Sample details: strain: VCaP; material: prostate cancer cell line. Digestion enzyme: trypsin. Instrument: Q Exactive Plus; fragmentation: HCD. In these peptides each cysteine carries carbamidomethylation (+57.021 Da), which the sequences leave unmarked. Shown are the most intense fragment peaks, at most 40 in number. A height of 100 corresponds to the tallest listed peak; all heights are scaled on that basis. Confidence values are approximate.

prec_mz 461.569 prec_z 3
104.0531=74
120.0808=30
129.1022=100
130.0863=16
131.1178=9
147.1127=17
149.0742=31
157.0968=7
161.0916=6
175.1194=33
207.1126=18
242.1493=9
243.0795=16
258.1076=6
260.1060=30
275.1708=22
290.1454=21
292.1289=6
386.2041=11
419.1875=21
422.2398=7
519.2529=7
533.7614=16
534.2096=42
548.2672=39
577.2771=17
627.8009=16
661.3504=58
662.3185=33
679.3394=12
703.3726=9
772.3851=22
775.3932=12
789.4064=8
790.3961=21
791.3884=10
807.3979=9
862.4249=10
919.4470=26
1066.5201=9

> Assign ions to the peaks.
175.1194 y1 +R
290.1454 y2 +D
419.1875 y3 +E
534.2096 y4 +D
775.3932 y6 +LK
862.4249 y7 +S
919.4470 y8 +G
1066.5201 y9 +F
533.7614 y9++
577.2771 y10++ +S
627.8009 y11++ +T
703.3726 b7-H2O
292.1289 int(SFG)
120.0808 immonium F

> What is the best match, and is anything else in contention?
KTSFGSLKDEDR 0.99